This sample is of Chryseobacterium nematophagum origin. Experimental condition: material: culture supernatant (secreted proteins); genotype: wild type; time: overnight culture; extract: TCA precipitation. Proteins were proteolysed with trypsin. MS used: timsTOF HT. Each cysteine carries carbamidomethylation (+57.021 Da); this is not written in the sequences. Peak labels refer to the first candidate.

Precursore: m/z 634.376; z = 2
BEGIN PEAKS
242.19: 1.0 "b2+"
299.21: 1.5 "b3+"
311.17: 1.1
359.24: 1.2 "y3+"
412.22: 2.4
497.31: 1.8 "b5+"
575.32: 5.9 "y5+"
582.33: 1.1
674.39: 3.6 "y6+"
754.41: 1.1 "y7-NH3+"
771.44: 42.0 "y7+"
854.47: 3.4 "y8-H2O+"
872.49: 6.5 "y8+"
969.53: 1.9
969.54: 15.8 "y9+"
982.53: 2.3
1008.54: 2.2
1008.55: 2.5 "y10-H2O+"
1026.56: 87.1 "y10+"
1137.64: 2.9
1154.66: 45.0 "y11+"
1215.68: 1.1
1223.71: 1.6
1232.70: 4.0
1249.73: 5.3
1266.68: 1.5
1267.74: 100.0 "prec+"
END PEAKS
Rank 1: IKGPTPVSELAR (0.99)
Formula: C56H98N16O17
Monoisotopic mass: 1266.7296 Da
Explained intensity: 92%
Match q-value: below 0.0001
Source protein: Teneurin-like YD-shell domain-containing protein (D1632_10710, A0A3M7LBY0)
Residues: 140-151
Order not shown by the fragments: S8-E9, L10-R12